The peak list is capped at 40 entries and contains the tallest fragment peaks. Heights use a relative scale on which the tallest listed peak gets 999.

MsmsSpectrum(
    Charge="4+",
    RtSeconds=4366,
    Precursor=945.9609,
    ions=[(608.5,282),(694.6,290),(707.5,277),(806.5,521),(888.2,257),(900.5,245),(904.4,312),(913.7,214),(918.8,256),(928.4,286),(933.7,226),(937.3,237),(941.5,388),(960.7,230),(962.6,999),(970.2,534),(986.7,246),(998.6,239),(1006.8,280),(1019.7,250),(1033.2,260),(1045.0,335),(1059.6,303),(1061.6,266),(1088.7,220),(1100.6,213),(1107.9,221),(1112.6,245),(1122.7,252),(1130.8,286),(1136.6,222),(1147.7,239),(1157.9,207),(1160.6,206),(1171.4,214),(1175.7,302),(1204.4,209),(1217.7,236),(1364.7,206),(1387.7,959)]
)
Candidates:
  NVQAEEMVEFSSGLKGMSLNLEPDNVGVVVFGNDR (probable, 90%)
Mass error: +0.3 ppm; Share of listed intensity explained: 41%; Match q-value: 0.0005; Observed mass: 3779.814 Da
Fragment assignments:
962.6: y9
1387.7: y13
806.5: y7
941.5: precursor-H2O++++
1175.7: y11
694.6: y13++
1130.8: y21++
608.5: y5
707.5: y6
1061.6: y10
1019.7: b19++
1160.6: b10-NH3

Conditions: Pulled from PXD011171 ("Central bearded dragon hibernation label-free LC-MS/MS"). The biological source of the sample is Pogona vitticeps. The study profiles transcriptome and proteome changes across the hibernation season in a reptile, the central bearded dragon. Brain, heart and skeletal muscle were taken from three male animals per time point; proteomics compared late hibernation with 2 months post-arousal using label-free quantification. enzyme=trypsin. Measurements were performed with Orbitrap Fusion Lumos as the instrument. Low-resolution MS/MS; allow 0.5 m/z on fragment masses.